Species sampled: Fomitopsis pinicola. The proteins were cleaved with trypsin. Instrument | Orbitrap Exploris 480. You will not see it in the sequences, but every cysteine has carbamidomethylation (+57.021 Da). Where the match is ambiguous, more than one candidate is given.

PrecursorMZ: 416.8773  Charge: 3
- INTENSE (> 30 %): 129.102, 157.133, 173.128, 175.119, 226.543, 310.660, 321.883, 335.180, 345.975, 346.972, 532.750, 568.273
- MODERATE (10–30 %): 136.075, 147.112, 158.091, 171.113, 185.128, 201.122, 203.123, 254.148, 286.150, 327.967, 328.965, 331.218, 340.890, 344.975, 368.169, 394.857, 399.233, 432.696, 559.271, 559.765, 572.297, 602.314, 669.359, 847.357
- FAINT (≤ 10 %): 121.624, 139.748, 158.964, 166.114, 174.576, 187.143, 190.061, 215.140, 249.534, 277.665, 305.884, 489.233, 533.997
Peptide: LASLEDSSDRR [99%]
Mods: none
Calculated mass: 1247.6106 Da
Intensity explained: 39%
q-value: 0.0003
Observed mass: 1247.610 Da
Matched peaks:
a2+: 157.133
y1-NH3+: 158.091
y2++: 166.114
y1+: 175.119
b2+: 185.128
b3-H2O+: 254.148
y5++: 310.660
y2+: 331.218
y6++: 368.169
y7++: 432.696
y8++: 489.233
y9++: 532.750
y10-H2O++: 559.271
y10-NH3++: 559.765
y10++: 568.273
y7-NH3+: 847.357